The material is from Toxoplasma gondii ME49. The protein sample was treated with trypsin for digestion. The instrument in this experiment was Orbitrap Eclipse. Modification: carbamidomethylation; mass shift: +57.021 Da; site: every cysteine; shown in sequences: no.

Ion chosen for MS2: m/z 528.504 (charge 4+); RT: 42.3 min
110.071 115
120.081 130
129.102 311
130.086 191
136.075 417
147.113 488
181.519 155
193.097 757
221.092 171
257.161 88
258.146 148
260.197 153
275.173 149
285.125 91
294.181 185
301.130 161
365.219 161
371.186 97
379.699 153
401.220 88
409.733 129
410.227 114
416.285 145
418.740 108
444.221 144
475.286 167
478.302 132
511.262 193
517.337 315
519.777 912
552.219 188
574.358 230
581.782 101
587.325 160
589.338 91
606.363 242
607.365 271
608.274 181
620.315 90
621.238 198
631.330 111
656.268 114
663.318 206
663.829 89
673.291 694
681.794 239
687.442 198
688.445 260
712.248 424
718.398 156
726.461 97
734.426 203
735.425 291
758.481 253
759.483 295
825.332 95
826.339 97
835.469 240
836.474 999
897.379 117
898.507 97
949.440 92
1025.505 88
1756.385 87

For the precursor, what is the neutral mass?
2109.987 Da. Working: subtract the proton mass 1.00728 from the m/z, then multiply by 4.

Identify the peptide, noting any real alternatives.
TREGNDLYHEM[Oxidation]MTTGVIK (fairly high); else TREGNDLYHEMM[Oxidation]TTGVIK (very low)

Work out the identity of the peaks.
673.291 -> b6 | 147.113 -> y1 | 136.075 -> imm. Y | 517.337 -> y5 | 129.102 -> y1-H2O | 681.794 -> b11(2+) | 663.318 -> y11(2+) | 130.086 -> y1-NH3 | 608.274 -> b10(2+) | 260.197 -> y2 | 258.146 -> internal TGV | 416.285 -> y4 | 444.221 -> b4 | 110.071 -> imm. H | 656.268 -> b6-NH3 | 581.782 -> y10(2+) | 949.440 -> b8 | 1025.505 -> y9

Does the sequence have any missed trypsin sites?
Missed cleavage count: 1; located after R2.

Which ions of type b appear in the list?
b4, b6, b8, b10 and b11.

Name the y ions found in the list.
y1, y2, y4, y5, y9, y10 and y11.